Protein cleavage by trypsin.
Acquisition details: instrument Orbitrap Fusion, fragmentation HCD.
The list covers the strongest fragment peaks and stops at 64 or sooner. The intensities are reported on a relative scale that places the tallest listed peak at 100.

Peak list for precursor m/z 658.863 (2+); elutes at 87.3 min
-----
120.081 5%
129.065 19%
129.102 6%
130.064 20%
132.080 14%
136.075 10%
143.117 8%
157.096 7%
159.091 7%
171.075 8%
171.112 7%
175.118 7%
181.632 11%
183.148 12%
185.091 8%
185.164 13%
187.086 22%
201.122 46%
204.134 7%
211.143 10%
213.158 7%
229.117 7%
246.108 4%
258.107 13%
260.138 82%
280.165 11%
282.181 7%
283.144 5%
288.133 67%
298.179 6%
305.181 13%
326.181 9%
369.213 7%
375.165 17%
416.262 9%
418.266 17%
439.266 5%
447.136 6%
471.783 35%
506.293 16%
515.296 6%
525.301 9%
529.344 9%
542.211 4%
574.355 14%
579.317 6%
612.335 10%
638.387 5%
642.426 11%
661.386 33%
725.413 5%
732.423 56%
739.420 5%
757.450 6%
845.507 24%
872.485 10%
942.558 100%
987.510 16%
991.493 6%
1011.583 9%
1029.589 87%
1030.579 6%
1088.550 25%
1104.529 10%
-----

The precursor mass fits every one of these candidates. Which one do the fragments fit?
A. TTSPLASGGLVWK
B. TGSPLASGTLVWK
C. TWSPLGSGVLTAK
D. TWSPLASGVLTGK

D

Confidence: 99%
Labelled peaks: 129.102 (y(1)-H2O) | 157.096 (internal-GV) | 159.091 (imm W) | 183.148 (internal-PL-CO) | 185.091 (internal-SP) | 185.164 (internal-VL-CO) | 204.134 (y(2)) | 211.143 (internal-PL) | 213.158 (internal-VL) | 260.138 (a(2)) | 282.181 (internal-PLA) | 288.133 (b(2)) | 305.181 (y(3)) | 369.213 (internal-SPLA) | 375.165 (b(3)) | 418.266 (y(4)) | 471.783 (y(10)^2) | 506.293 (y(11)-H2O^2) | 515.296 (y(11)^2) | 525.301 (internal-PLASGV) | 574.355 (y(6)) | 661.386 (y(7)) | 732.423 (y(8)) | 845.507 (y(9)) | 942.558 (y(10)) | 1011.583 (y(11)-H2O) | 1029.589 (y(11))